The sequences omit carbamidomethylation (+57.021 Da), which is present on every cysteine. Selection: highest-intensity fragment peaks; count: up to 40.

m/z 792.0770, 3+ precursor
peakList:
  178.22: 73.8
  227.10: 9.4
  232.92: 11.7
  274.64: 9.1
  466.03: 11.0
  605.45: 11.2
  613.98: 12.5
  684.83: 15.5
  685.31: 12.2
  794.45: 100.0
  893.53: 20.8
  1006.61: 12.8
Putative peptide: SHCTVK(gg)DPESLLVPAPLSGPR
Confidence in the match: low
Assigned peaks:
| m/z | ion |
|---|---|
| 794.45 | y8 |
| 893.53 | y9 +V |
| 1006.61 | y10 +L |
| 684.83 | b11^2 |
| 227.10 | internal PE |

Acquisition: Sampled organism(s): Homo sapiens. Experimental condition: strain: HEK293T; material: cells; genotype: mysterin ATPase mutant (K2426A/K2775A) overexpression; extract: K-ε-GG ubiquitin remnant peptide enrichment. The proteins underwent trypsin digestion. The fragmentation method was HCD, and the measurements were made on Orbitrap Fusion Lumos.